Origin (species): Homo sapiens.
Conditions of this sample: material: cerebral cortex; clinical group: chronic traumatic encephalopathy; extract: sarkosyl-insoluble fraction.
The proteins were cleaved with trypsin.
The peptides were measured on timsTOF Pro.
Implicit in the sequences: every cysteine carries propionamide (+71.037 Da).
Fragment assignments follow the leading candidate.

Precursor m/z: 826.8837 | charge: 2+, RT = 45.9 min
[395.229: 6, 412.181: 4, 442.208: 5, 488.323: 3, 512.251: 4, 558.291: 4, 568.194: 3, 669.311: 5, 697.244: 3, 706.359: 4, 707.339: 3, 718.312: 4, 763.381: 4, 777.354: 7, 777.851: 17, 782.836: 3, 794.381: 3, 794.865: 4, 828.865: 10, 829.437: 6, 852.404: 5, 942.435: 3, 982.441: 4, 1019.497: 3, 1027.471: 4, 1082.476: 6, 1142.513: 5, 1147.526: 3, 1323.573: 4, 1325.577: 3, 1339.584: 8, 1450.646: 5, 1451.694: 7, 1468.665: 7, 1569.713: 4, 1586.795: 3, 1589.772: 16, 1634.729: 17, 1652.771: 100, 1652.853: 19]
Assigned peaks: 395.229 [y3], 558.291 [y4], 852.404 [y6], 1082.476 [y8], 1339.584 [y10], 442.208 [b4], 1147.526 [y9-CH4SO], 1450.646 [y11-NH3], 782.836 [y12-NH3++], 794.865 [prec-CH4SO++]
Ranking:
#1 ANQQETEM(+15.99)FYFTK (0.90)
Mods: oxidation on M8 | Molecular formula: C73H105N17O25S | Calculated mass: 1651.7188 Da | Bond coverage: 6 of 12 | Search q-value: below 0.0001 | Protein match: SLIT-ROBO Rho GTPase-activating protein 3 (SRGAP3, O43295) | Protein positions: 430-442 | Order taken from the database: A1-Q3, T6-E7, M8-F9, F11-K13